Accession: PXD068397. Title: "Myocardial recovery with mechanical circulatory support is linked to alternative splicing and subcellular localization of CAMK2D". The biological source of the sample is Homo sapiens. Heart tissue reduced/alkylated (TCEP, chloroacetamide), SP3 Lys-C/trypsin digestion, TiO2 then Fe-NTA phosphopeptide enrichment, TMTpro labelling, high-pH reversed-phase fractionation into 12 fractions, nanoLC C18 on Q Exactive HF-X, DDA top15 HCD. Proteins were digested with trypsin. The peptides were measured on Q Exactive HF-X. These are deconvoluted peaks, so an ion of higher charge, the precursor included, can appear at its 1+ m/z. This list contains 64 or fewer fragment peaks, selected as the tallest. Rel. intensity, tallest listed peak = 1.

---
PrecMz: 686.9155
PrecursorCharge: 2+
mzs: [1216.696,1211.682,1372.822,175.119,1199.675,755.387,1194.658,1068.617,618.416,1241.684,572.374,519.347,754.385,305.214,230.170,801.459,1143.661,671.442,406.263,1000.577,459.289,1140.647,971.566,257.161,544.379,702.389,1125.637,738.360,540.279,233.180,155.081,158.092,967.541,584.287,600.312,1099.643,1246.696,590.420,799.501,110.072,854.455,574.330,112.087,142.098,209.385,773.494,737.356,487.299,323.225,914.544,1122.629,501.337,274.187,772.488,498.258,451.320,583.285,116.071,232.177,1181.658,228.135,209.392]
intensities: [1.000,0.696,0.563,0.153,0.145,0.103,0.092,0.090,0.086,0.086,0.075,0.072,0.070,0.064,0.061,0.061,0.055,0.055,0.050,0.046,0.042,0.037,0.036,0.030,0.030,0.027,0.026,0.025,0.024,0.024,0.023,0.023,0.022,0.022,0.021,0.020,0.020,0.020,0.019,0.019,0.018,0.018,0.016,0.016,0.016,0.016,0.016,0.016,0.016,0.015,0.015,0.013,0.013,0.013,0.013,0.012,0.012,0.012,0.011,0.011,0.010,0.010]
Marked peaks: y1 +R at 175.119, y2 +V at 274.187, y5 +GGV at 487.299, y6 +S at 574.330, y7 +Q at 702.389, y8 +V at 801.459, y9 +I at 914.544, y10 +G at 971.566, b2 +[TMTpro]-PG at 459.289, b3 +I at 572.374, b4 +V at 671.442, b5 +Q at 799.501, b8 +SGG at 1000.577, b9 +V at 1099.643, y1-NH3 at 158.092, y2-NH3 at 257.161, a3 at 544.379, precursor at 1372.822, Imm-R-NH3 at 112.087, cleaved tag at 305.214
Rank 1: [TMTpro]-PGIVQSGGVVR 0.99
Precursor mass error: +0.4 ppm
Cleavages seen: 9 of 10
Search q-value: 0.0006
Protein: Basement membrane-specific heparan sulfate proteoglycan core protein (HSPG2, P98160)
Neutral mass: 1371.816 Da